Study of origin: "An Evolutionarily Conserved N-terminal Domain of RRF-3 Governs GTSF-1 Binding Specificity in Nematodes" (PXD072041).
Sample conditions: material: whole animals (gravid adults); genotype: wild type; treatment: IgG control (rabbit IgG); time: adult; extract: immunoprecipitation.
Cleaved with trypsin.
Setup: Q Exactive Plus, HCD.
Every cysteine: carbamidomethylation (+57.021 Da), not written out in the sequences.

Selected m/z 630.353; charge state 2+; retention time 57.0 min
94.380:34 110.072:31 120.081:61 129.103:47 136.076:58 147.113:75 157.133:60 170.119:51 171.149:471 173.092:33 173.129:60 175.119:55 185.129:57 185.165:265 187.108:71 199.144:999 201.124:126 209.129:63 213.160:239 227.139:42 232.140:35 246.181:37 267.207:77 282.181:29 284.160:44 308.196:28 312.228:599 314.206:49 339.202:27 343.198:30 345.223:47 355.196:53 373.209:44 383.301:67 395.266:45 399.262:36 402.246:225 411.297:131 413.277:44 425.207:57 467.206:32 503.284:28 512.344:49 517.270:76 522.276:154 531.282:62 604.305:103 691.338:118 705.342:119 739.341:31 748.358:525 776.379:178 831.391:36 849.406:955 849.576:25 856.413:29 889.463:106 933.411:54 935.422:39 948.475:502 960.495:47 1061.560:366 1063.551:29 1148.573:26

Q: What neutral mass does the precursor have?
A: 1258.691 Da, from (m/z − 1.00728) × 2.

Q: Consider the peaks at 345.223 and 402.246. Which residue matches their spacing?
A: Gap of 57.023 observed, consistent with residue mass 57.021 for glycine (G).

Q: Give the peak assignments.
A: 199.144: b2+, 849.406: y9+, 312.228: b3+, 748.358: y8+, 948.475: y10+, 171.149: a2+, 1061.560: y11+, 185.165: internal VI-CO, 213.160: internal VI, 402.246: y4+, 522.276: y11-H2O++, 411.297: b4+, 201.124: internal VT, 691.338: y7+, 604.305: y6+, 517.270: y5+, 383.301: a4+, 531.282: y11++, 173.129: internal VT-CO, 425.207: y9++, 175.119: y1+, 314.206: internal IVT, 512.344: b5+, 345.223: y3+, 413.277: internal VIVT, 831.391: y9-H2O+, 232.140: y2+

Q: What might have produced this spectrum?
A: VVIVTGSSN(+0.98)GIGR [confident, 98%]

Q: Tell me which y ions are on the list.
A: y1, y2, y3, y4, y5, y6, y7, y8, y9, y10 and y11.

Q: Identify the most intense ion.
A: The peak at m/z 199.144 comes from b2+, that is, the first 2 residues (VV), charge 1+.